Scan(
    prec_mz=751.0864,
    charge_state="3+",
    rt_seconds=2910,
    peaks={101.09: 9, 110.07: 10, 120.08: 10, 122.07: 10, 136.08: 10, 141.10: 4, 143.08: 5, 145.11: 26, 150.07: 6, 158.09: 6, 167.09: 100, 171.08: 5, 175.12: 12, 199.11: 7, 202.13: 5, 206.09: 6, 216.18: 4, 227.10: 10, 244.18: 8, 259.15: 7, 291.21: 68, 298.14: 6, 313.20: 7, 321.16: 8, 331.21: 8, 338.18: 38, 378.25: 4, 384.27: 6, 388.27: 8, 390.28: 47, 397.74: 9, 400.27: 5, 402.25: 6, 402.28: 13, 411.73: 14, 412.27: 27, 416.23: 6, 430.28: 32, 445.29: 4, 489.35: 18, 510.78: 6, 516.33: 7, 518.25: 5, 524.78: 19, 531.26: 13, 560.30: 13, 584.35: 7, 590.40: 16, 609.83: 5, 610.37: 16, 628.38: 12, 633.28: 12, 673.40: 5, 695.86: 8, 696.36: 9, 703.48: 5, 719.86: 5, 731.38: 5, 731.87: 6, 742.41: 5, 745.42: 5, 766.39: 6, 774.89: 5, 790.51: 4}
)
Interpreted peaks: y1 at 291.21, y2 at 390.28, y3 at 489.35, y4 at 590.40, y5 at 703.48, y6 at 790.51, b1 at 244.18, b2 at 331.21, b3 at 430.28, b5 at 628.38, b6(2+) at 411.73, b8(2+) at 524.78, b9(2+) at 560.30, b10(2+) at 609.83, b12(2+) at 695.86, b13(2+) at 731.38, b14(2+) at 774.89, b2-H2O at 313.20, b3-H2O at 412.27, a1 at 216.18, a3 at 402.28, precursor-NH3(3+) at 745.42, internal-PT at 199.11, internal-PE at 227.10, internal-PEA at 298.14, immonium H at 110.07, whole tag at 145.11, b12(2+) isotope at 696.36, b13(2+) isotope at 731.87
Ranking:
#1 (itraq4)-VSVPTH(cam)PEAVGDASLTVVK(itraq4), 75%
#2 something unlisted, 25%

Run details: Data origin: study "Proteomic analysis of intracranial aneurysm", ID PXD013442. Sample: Homo sapiens. The sample: material: brain vessel tissue; groups in itraq mix: control and three intracranial aneurysm subgroups (pooled). Protein cleavage by trypsin. Fragmentation was carried out by HCD, with LTQ Orbitrap as the instrument.